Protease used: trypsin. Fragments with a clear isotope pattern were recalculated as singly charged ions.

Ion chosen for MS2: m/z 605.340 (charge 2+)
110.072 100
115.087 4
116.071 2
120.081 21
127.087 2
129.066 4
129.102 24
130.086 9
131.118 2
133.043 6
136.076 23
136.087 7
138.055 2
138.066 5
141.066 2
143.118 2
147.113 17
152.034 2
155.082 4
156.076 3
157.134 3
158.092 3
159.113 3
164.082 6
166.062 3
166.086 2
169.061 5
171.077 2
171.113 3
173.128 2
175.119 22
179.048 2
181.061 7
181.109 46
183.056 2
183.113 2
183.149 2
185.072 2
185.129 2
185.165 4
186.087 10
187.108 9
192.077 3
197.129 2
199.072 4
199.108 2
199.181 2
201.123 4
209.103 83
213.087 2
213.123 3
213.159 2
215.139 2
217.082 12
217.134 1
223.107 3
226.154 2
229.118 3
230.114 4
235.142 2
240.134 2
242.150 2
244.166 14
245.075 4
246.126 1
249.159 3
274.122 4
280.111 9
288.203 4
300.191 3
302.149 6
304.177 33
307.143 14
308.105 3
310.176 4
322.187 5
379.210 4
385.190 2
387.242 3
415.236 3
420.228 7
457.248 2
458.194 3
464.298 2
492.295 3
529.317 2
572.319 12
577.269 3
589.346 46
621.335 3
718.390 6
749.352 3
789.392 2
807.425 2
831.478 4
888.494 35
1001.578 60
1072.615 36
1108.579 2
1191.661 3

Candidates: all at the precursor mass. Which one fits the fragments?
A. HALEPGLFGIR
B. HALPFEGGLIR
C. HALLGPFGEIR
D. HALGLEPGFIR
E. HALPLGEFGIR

The answer is D. Count the b and y ions that match: 9 for A, 7 for B, 11 for C, 13 for D and 11 for E.

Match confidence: 99%
Ion assignments: Imm-H 110.072; b2 209.103; y9 1001.578; a2 181.109; y5 589.346; y10 1072.615; y8 888.494; b3-H2O 304.177; y1 175.119; Imm-F 120.081; y5-NH3 572.319; b7 718.390; internal-PGF 302.149; b3 322.187; y7 831.478; internal-PG 155.082; b4 379.210; y2 288.203; b6 621.335; y1-NH3 158.092; internal-LG 171.113; internal-PGFI 415.236; internal-AL-CO 157.134; b5 492.295; internal-ALG 242.150; internal-LG-CO 143.118; internal-AL 185.129; a5 464.298; internal-PG-CO 127.087